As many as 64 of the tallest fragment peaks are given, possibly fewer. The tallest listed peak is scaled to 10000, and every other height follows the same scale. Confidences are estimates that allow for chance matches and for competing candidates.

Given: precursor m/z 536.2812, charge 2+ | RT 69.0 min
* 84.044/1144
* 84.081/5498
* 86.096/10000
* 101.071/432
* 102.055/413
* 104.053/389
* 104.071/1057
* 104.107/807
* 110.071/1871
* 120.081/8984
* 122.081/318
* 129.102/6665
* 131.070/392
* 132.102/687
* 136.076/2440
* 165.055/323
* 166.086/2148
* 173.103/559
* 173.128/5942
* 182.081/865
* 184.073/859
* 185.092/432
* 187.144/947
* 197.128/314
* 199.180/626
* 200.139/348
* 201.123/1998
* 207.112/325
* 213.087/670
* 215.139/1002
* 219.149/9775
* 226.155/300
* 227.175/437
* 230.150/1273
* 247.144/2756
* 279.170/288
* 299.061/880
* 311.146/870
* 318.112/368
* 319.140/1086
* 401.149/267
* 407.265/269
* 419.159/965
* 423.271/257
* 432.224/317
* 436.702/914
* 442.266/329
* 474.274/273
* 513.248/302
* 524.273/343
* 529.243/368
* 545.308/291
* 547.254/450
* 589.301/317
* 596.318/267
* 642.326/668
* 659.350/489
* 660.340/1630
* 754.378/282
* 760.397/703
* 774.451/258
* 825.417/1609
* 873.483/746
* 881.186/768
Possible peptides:
* FVADMTKIF: confident
Elemental formula: C51H78N10O13S
Precursor error: +0.7 ppm
Share of listed intensity explained: 50%
From protein: Nucleosome-remodeling factor subunit BPTF (BPTF, Q12830)
Residues: 2992-3000
Species: Homo sapiens
Precursor neutral mass: 1070.548 Da
Residues whose order the peaks leave open: F1-V2, D4-T6
Peak labels:
86.096 imm L/I
219.149 a2
120.081 imm F
84.081 imm K-NH3
247.144 b2
166.086 y1
825.417 y7
230.150 internal TK
419.159 internal ADMT
104.053 imm M
318.112 internal ADM
279.170 y2
754.378 y6
474.274 internal MTKI
407.265 y3

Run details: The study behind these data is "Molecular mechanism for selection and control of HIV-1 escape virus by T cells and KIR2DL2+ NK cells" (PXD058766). Organisms in this study: Homo sapiens and Human immunodeficiency virus 1. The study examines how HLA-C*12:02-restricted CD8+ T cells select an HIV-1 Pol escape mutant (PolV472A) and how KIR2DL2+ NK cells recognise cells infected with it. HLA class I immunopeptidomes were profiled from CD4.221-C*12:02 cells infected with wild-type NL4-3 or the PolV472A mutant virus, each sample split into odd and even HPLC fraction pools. Which protease was used? None; the peptides were measured undigested. Spectra were acquired on Q Exactive HF.